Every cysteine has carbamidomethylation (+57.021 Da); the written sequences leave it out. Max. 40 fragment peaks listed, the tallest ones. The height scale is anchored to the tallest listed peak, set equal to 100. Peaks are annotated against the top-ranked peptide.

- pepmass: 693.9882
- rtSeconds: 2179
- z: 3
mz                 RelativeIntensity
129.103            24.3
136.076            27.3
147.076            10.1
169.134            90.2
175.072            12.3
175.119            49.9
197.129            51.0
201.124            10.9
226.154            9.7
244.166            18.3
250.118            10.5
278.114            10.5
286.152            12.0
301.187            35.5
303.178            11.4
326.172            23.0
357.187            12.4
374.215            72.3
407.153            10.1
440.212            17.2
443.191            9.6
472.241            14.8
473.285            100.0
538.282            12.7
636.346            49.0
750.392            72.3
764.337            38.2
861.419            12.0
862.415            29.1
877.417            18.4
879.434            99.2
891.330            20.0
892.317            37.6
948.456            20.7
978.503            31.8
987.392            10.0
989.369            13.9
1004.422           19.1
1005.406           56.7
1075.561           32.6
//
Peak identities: 473.29 [y4], 879.43 [y7], 169.13 [PV-28 internal], 750.39 [y6], 374.22 [y3], 1005.41 [b9], 197.13 [PV internal], 175.12 [y1], 636.35 [y5], 892.32 [b8], 1075.56 [y9], 978.50 [y8], 862.42 [y7-17], 136.08 [imm Y], 326.17 [DIP internal], 440.21 [PVEN internal], 472.24 [KDDI internal], 538.28 [y9^2], 357.19 [y3-17], 175.07 [b2], 286.15 [y2-17], 861.42 [y7-18], 303.18 [y2], 278.11 [NY internal], 250.12 [NY-28 internal], 147.08 [a2], 987.39 [b9-18]
Interpretation: SSDDQ(deam)KDDIPVENYVAQR (confidence 95%)
Modified residues: deamidation on Q5 | Molecular formula: C86H134N24O36 | Explained intensity: 80% | Species: Homo sapiens | Order not fixed by the main ion series: D3-D8

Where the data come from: Source organism: Homo sapiens. The proteins underwent trypsin digestion. MS2 fragmentation method: HCD.